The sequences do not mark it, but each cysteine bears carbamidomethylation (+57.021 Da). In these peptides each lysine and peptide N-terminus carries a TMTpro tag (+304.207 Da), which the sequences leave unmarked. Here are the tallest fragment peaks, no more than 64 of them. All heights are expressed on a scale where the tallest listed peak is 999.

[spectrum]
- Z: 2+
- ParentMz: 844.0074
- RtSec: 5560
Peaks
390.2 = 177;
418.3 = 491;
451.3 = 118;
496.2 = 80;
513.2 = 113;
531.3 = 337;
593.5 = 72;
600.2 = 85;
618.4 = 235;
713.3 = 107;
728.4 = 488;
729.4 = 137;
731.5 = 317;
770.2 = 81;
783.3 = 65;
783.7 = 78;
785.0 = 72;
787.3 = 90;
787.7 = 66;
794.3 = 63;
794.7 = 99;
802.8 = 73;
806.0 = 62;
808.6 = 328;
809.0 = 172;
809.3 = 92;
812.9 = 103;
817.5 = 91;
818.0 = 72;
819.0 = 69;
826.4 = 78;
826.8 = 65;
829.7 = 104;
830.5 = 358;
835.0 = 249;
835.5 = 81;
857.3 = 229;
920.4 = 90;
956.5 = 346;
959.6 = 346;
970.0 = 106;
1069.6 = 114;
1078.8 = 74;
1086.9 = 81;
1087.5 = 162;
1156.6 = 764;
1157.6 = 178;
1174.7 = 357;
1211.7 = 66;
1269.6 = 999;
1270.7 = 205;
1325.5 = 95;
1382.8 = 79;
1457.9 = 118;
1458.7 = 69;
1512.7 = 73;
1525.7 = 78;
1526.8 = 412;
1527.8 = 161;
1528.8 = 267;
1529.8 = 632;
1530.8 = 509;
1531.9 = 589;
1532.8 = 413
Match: LISLVEGASPQLR
Estimated confidence: 0.99
Modified residues: only the fixed ones
Elemental formula: C69[13C]7H132N18[15N]2O22
Mass error: +0.1 ppm
Intensity explained: 54%
Backbone bonds with an ion: 8 of 12
Neutral mass: 1686.000 Da
Order not fixed by the main ion series: G7-A8, P10-R13
Labelled peaks:
mz,ion
513.2,y4
600.2,y5
728.4,y7
857.3,y8
956.5,y9
1069.6,y10
1156.6,y11
1269.6,y12
418.3,b1
531.3,b2
618.4,b3
731.5,b4
830.5,b5
959.6,b6
1087.5,b8
1174.7,b9
496.2,y4-NH3
713.3,b4-H2O
1382.8,b11-NH3
390.2,a1
835.0,precursor-H2O²⁺
729.4,y7+i
1157.6,y11+i
1270.7,y12+i

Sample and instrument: Sample origin: Streptomyces formicae. Experimental condition: material: whole-cell biomass; medium: SFM agar; time: 5 days growth. Proteins were cut into peptides with trypsin. The fragmentation method was CID, and the measurements were made on Orbitrap Eclipse. Fragment m/z values are accurate only to about 0.5.